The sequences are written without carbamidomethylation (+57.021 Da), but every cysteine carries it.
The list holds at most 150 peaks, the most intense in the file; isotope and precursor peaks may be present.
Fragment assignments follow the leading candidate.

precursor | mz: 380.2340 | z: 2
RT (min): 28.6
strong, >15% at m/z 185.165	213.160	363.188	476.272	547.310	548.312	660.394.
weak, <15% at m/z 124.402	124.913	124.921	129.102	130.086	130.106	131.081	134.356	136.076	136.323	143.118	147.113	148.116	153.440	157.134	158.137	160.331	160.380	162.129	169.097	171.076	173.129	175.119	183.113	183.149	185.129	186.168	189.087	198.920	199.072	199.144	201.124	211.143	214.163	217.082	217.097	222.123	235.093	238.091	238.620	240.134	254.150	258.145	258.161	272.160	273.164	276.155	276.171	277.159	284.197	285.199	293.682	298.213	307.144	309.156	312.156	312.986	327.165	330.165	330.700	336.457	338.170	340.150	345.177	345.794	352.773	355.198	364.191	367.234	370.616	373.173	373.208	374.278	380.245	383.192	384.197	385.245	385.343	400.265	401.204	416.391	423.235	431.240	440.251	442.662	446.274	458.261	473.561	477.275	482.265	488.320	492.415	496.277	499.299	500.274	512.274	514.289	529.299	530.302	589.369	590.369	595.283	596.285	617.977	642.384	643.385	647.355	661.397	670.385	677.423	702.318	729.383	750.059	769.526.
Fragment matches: y1-H2O (129.102), y1-NH3 (130.086), y1-H2O 13C (130.106), y1 (147.113), y1 13C (148.116), internal LA-CO (157.134), internal LA-CO 13C (158.137), internal LS-CO (173.129), internal LS-H2O (183.113), internal LA (185.129), a2 (185.165), a2 13C (186.168), internal SE-CO (189.087), internal SE-H2O (199.072), internal LS (201.124), b2 (213.160), b2 13C (214.163), internal SE (217.082), internal ALS-H2O (254.150), y2-H2O (258.145), internal ALS (272.160), internal ALS 13C (273.164), y2 (276.155), y2 13C (277.159), b3 (284.197), b3 13C (285.199), internal LAL (298.213), internal LSE-H2O (312.156), internal LSE (330.165), y6²⁺ (330.700), y3-H2O (345.177), y3 (363.188), y3 13C (364.191), internal LALS (385.245), internal ALSE (401.204), y4-H2O (458.261), y4 (476.272), y4 13C (477.275), y5-H2O (529.299), y5-H2O 13C (530.302), y5 (547.310), y5 13C (548.312), y6-H2O (642.384), y6-H2O 13C (643.385), y6 (660.394), y6 13C (661.397)
Putative peptide: VLALSEK
Assignment confidence: 99%
Close rivals: none
Molecular formula: C34H62N8O11
Share of listed intensity explained: 89%
Backbone bonds with an ion: 6 of 6
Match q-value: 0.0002
Source protein: Iron-sulfur cluster-binding protein, Rieske domain (cbdbA328, A0A916KLT0)
Residues: 28-34
Taxon: Dehalococcoides mccartyi
Neutral mass: 758.453 Da

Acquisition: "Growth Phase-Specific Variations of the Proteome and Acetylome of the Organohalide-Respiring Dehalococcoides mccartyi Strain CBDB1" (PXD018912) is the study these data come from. Biological source: Dehalococcoides mccartyi CBDB1. Sample conditions: strain: CBDB1; material: cells; medium: carbonate-buffered synthetic medium with acetate, hydrogen and 1,2,3-trichlorobenzene. Proteins were proteolysed with trypsin.